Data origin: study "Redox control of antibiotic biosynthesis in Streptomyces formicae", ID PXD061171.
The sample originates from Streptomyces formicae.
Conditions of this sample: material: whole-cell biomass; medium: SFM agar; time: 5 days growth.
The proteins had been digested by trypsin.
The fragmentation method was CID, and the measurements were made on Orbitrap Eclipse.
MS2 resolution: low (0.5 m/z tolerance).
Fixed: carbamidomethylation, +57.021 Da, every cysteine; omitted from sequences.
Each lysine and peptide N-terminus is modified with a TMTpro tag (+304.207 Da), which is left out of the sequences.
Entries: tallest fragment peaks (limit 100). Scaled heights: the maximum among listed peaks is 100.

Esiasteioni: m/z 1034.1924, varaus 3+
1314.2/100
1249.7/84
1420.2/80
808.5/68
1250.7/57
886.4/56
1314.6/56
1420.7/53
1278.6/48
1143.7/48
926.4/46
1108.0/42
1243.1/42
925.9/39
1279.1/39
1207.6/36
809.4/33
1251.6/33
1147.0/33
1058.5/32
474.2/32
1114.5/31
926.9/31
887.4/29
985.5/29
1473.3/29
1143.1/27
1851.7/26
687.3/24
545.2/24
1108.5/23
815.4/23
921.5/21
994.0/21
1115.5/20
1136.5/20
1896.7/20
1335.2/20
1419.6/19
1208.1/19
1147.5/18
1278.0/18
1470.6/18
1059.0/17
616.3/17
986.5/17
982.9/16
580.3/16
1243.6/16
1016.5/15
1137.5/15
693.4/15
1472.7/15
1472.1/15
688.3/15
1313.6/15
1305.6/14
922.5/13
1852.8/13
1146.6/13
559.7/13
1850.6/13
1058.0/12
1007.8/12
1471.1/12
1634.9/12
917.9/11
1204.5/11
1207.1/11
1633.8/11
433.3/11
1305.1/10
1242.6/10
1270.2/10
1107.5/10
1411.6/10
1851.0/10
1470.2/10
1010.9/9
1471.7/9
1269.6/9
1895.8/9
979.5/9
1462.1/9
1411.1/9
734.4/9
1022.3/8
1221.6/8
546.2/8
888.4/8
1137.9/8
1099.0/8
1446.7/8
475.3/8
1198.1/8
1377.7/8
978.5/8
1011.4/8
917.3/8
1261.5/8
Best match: QFLDIGTGLPTADN[Deamidated]THEVAQAAAPDSR, 90%
Elemental formula: C127[13C]7H211N35[15N]2O47
Share of listed intensity explained: 62%
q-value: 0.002
Protein's organism: Streptomyces formicae
Neutral mass: 3099.555 Da
Order not fixed by the main ion series: P10-D13, N14-T15, P24-D25, S26-R27
Labelled peaks: 474.2 = y4, 545.2 = y5, 616.3 = y6, 687.3 = y7, 815.4 = y8, 886.4 = y9, 985.5 = y10, 1114.5 = y11, 1251.6 = y12, 734.4 = y14^2, 1851.7 = y18, 926.4 = y18^2, 982.9 = y19^2, 1011.4 = y20^2, 1147.0 = y23^2, 1204.5 = y24^2, 1261.5 = y25^2, 433.3 = b1, 580.3 = b2, 693.4 = b3, 808.5 = b4, 921.5 = b5, 978.5 = b6, 1136.5 = b8, 1249.7 = b9, 1633.8 = b13, 994.0 = b16^2, 1058.5 = b17^2, 1108.0 = b18^2, 1143.7 = b19^2, 1207.6 = b20^2, 1243.1 = b21^2, 1278.6 = b22^2, 1314.2 = b23^2, 1420.2 = b25^2, 1305.1 = b23-18^2, 475.3 = y4+i, 546.2 = y5+i, 809.4 = b4+i, 887.4 = y9+i, 922.5 = b5+i, 986.5 = y10+i, 1115.5 = y11+i, 1137.5 = b8+i, 1250.7 = b9+i, 1634.9 = b13+i, 1852.8 = y18+i